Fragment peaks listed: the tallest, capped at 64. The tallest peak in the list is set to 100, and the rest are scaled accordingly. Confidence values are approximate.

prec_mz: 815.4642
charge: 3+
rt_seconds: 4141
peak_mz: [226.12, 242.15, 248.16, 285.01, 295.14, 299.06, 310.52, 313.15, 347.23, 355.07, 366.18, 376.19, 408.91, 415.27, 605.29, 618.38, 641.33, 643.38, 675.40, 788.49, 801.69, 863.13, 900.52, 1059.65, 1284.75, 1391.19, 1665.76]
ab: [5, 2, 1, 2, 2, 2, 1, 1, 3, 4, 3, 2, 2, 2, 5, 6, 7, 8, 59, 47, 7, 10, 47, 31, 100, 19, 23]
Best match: GALFDTPVVFLPQSAILGTGIVTK - 0.90
Elemental formula: C115H186N26O32
Error: -0.8 ppm
Bonds covered: 9 of 23
From protein: Dihydrolipoamide acetyltransferase component of pyruvate dehydrogenase complex (aceF, A0AAI8ZIH3)
Location: 397-420
Observed mass: 2443.371 Da
Annotated peaks: {"248.16": "y2", "347.23": "y3", "618.38": "y6", "675.40": "y7", "788.49": "y8", "1059.65": "y11", "1284.75": "y13", "242.15": "b3", "605.29": "b6", "226.12": "PQ internal", "295.14": "PQS-H2O internal", "313.15": "PQS internal", "376.19": "LFD internal"}

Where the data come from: Source organism: Clavibacter nebraskensis NCPPB 2581. The sample: material: bacterial secretome; strain: DOAB232 (weakly aggressive); medium: tomato xylem sap (non-host). Cleavage enzyme: trypsin. Mass spectrometer used: Q Exactive.